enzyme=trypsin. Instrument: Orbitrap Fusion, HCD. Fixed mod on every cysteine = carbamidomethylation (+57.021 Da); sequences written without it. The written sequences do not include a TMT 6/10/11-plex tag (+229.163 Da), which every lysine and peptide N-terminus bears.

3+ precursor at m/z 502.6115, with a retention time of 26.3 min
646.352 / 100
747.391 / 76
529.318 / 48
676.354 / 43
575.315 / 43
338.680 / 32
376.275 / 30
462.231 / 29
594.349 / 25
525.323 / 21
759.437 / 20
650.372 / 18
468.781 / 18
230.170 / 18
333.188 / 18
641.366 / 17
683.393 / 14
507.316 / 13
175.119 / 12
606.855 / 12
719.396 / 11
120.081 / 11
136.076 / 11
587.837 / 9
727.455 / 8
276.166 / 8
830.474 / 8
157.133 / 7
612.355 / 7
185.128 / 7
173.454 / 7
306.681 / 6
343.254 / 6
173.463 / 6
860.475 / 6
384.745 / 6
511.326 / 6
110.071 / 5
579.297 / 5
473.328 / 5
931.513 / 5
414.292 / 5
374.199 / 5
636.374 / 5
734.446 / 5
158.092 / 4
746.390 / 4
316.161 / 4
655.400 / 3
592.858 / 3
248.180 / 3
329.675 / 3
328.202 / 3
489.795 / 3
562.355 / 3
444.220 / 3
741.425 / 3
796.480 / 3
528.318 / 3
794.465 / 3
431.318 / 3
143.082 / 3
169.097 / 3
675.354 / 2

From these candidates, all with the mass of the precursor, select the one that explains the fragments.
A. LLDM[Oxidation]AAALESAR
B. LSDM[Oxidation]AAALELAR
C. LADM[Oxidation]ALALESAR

Choice C, LADM[Oxidation]ALALESAR. Matched fragment ions of the b and y series: 8 for A, 2 for B and 14 for C.

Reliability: 99%
Ions assigned: {"y1": 175.119, "y3": 333.188, "y4": 462.231, "y5": 575.315, "y6": 646.352, "y7": 759.437, "y8": 830.474, "b1": 343.254, "b2": 414.292, "b3": 529.318, "b4": 676.354, "b5": 747.391, "b6": 860.475, "b7": 931.513, "y1-NH3": 158.092, "y3-NH3": 316.161, "y4-H2O": 444.220, "y7-H2O": 741.425, "b4-CH4SO": 612.355, "b5-CH4SO": 683.393, "b6-CH4SO": 796.480, "a5": 719.396, "int(AL-CO)": 157.133, "int(AL)": 185.128, "whole tag": 230.170}